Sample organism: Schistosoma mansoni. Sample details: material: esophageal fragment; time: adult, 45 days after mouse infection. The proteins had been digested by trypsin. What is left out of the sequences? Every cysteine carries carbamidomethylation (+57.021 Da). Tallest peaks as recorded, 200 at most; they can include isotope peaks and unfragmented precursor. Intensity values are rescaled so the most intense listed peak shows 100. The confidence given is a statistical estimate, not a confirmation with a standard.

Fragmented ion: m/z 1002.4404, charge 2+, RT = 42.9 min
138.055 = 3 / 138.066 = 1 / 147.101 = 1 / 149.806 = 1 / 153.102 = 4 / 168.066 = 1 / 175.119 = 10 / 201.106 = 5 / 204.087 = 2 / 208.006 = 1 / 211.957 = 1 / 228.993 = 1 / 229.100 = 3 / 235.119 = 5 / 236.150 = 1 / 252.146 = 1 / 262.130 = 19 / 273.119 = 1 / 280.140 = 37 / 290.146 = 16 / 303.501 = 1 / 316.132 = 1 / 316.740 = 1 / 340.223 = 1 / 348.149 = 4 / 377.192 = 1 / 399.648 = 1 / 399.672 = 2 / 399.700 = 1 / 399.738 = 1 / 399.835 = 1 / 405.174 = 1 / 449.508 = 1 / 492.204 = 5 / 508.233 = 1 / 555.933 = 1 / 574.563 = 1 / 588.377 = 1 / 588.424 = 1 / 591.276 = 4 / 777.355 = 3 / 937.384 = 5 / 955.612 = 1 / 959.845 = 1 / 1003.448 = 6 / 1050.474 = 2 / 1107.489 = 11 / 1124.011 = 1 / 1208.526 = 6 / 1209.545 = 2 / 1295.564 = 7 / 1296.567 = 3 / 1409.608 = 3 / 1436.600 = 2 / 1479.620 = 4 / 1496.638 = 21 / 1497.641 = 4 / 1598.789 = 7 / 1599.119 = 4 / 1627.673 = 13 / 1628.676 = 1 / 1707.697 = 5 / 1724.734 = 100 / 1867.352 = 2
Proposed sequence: AAHPMSNSTGLCWVSDDR (prob. 99%)
Modifications: only the fixed ones | Error: +1.8 ppm | Cleavages seen: 15 of 17 | From protein: WD-repeat protein, putative (A0A3Q0KHR2) | Residues: 588-605 | Taxon: Schistosoma mansoni | Observed mass: 2002.866 Da
Peak labels: 175.119 y1, 290.146 y2, 405.174 y3, 492.204 y4, 591.276 y5, 777.355 y6, 937.384 y7, 1050.474 y8, 1107.489 y9, 1208.526 y10, 1295.564 y11, 1409.608 y12, 1496.638 y13, 1627.673 y14, 1724.734 y15, 280.140 b3, 377.192 b4, 508.233 b5, 273.119 y2-17, 1479.620 y13-17, 1707.697 y15-17, 262.130 b3-18, 252.146 a3, 201.106 int. PM-28, 229.100 int. PM, 235.119 int. HP, 316.132 int. PMS, 1296.567 y11 M+1, 1497.641 y13 M+1, 1628.676 y14 M+1